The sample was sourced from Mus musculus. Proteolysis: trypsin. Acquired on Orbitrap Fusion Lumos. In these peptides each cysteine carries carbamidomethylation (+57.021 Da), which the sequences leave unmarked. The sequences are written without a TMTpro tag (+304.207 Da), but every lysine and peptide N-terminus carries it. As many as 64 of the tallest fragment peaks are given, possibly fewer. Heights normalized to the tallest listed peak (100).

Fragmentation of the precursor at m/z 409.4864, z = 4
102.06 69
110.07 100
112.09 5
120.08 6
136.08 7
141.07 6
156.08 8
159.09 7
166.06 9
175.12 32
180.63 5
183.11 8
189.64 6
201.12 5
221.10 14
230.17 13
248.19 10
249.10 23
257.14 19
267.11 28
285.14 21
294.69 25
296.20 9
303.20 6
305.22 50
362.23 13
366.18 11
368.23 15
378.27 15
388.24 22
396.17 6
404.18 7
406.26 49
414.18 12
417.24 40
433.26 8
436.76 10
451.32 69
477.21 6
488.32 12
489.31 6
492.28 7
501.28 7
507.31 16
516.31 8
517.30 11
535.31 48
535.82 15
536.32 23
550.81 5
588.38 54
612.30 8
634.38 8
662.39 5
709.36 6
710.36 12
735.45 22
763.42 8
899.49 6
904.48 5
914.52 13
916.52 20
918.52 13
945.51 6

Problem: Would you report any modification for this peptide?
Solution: No modifications to list.

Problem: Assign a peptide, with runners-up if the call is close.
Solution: TEVEHFHK (99%)

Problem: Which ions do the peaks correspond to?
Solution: y1 (451.32), y2 (588.38), y2++ (294.69), y3 (735.45), y3++ (368.23), y4++ (436.76), y5++ (501.28), y6++ (550.81), b1 (406.26), b2 (535.31), b3 (634.38), b4 (763.42), y5-H2O++ (492.28), b2-H2O (517.30), a1 (378.27), a2 (507.31), internal-EH-H2O (249.10), internal-HF-CO (257.14), internal-EH (267.11), internal-HF (285.14), internal-VEH (366.18), internal-EHF-H2O (396.17), internal-EHF (414.18), immonium E (102.06), immonium H (110.07), immonium F (120.08), tag ion (305.22)

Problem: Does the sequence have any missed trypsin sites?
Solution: No missed sites.

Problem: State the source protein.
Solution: Intermembrane lipid transfer protein VPS13A (Vps13a, Q5H8C4), residues 2728 to 2735.

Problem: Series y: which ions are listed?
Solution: y1, y2, y3, y4, y5 and y6.

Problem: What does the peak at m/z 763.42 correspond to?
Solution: The signal at m/z 763.42 is annotated b4: the first 4 residues (TEVE), charge 1+.